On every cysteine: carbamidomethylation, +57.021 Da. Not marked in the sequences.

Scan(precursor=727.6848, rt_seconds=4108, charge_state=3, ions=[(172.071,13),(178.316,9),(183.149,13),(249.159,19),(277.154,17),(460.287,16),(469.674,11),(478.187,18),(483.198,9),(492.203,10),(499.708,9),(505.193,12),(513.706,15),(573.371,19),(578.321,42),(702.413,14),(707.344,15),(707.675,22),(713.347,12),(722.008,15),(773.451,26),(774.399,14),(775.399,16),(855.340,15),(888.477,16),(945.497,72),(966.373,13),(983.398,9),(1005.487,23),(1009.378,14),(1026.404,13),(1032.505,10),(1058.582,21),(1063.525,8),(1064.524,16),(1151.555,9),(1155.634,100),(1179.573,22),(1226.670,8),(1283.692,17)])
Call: [Carbamyl]-QGKEDCHGAPLGDAEIALTR [probable]
PTMs: carbamylation on the N-terminus | Chemical formula: C89H145N29O33S | Calculated monoisotopic mass: 2180.0280 Da | Precursor error: +2.1 ppm | Bonds covered: 11 of 19
Matched peaks: 172.071 -> b1+; 460.287 -> y4+; 469.674 -> b8-NH3++; 478.187 -> b8++; 505.193 -> b9-NH3++; 513.706 -> b9++; 573.371 -> y5+; 578.321 -> y11++; 702.413 -> y6+; 722.008 -> prec-NH3+++; 773.451 -> y7+; 888.477 -> y8+; 945.497 -> y9+; 1005.487 -> y19++; 1009.378 -> b9-NH3+; 1026.404 -> b9+; 1058.582 -> y10+; 1155.634 -> y11+; 1226.670 -> y12+; 1283.692 -> y13+

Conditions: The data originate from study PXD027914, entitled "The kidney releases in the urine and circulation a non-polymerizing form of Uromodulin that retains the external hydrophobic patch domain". Recorded for this sample: organism: Homo sapiens; method: Orbitrap Fusion Lumos, trypsin digest, EThcD. Proteins were digested with trypsin. Fragmentation was carried out by HCD.